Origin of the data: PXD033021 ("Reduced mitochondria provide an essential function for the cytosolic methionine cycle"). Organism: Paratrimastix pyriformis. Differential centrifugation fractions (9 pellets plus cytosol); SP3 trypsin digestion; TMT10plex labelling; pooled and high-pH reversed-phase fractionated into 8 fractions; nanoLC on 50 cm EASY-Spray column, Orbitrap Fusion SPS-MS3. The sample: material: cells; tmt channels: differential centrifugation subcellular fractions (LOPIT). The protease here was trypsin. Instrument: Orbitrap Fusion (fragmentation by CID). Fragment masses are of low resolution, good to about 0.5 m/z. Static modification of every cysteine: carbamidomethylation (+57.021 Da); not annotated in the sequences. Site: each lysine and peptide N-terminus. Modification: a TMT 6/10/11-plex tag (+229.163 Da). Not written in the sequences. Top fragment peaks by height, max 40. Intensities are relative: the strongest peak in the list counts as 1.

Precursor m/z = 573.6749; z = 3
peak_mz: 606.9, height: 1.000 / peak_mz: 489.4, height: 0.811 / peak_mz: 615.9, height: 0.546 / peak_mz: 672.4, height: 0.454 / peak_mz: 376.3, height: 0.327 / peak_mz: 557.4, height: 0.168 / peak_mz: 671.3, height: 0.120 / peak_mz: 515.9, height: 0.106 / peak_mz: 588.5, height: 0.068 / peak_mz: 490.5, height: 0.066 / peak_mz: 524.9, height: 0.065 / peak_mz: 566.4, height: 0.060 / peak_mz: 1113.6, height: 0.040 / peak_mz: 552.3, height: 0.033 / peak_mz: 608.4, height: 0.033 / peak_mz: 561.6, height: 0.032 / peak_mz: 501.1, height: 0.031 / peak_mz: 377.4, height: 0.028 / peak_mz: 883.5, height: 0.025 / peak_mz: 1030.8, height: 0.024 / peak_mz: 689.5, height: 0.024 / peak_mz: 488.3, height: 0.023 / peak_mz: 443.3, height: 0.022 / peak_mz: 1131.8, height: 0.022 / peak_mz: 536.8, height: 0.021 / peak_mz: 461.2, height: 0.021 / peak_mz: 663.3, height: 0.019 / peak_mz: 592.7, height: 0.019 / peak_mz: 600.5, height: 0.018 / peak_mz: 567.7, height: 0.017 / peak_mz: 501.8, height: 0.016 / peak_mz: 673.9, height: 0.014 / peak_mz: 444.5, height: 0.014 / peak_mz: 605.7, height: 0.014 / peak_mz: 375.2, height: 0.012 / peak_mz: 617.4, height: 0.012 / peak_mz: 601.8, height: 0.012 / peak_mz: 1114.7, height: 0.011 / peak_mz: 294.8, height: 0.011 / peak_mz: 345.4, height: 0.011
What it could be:
1. VGDVAPDFTVLK (very strong)
Modifications: only the fixed ones | Elemental formula: C74[13C]8H133N15[15N]2O22 | Calculated monoisotopic mass: 1718.0020 Da | Bonds covered: 6 of 11 | Organism: Paratrimastix pyriformis
Peak labels:
y1+ 376.3
y1+ isotope 377.4
y2+ 489.4
y2+ isotope 490.5
b8++ or y7-H2O++ 515.9
y7++ 524.9
b9-H2O++ 557.4
b9++ 566.4
y3+ 588.5
b10-H2O++ 606.9
b10++ 615.9
b5+ 671.3
b11++ 672.4
y4+ 689.5
b7+ 883.5
b9-H2O+ 1113.6
b9-H2O+ isotope 1114.7
b9+ 1131.8